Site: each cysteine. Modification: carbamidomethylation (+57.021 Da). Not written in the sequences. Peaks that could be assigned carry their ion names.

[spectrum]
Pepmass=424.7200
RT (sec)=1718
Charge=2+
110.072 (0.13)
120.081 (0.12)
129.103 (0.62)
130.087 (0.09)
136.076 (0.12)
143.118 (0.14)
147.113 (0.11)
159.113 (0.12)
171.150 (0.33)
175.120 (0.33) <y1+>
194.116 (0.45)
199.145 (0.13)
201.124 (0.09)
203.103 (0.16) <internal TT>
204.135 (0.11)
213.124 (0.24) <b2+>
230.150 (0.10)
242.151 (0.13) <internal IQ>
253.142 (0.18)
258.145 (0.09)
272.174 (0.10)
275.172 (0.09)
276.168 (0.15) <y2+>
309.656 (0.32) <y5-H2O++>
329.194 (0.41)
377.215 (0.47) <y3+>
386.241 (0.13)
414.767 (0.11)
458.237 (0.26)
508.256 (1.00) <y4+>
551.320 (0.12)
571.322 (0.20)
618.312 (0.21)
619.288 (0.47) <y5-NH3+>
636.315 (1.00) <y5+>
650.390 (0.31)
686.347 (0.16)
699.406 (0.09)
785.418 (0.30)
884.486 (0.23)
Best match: (+42.01)-GIQMTTR
How sure: very strong, 99%
Runners-up: none found
PTMs: acetylation on the N-terminus
Theoretical neutral mass: 847.4222 Da
Precursor mass error: +3.8 ppm
Bonds covered: 5 of 6
Observed mass: 847.425 Da

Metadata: organism=Homo sapiens. Peptides were generated by digestion with trypsin. Ions fragmented via HCD.